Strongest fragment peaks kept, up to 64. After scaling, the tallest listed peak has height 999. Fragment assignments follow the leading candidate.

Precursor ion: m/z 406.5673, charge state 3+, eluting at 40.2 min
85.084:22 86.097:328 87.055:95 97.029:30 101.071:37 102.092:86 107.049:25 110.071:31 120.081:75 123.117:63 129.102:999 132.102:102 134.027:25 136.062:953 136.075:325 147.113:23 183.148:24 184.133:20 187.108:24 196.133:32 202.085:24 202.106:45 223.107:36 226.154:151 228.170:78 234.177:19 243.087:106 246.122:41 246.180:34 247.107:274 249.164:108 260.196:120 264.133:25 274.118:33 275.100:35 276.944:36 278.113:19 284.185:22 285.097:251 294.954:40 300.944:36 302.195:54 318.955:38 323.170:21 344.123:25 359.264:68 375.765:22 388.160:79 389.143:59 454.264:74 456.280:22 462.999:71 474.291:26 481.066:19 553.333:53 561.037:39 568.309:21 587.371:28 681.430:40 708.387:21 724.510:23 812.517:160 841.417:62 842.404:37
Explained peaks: 86.097 -> immonium L/I; 136.075 -> immonium Y; 812.517 -> y7; 260.196 -> y2; 132.102 -> y1; 87.055 -> immonium N; 388.160 -> b3-18; 454.264 -> PKLD internal; 359.264 -> y3; 841.417 -> b7-18; 389.143 -> b3-17; 553.333 -> PKLDV internal; 681.430 -> PKLDVK internal; 101.071 -> a1; 842.404 -> b7-17; 275.100 -> b2-17; 274.118 -> b2-18; 587.371 -> y5; 474.291 -> y4; 264.133 -> a2; 456.280 -> y4-18
Candidates, best first:
  QYNPKLDVKL	0.99
Chemical formula: C56H92N14O16; Calculated monoisotopic mass: 1216.6816 Da; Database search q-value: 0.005; Order not fixed by the main ion series: Q1-N3, P4-K5

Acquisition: The origin of the sample is Homo sapiens. Prep note: protease digestion skipped. Analysis was carried out on Q Exactive.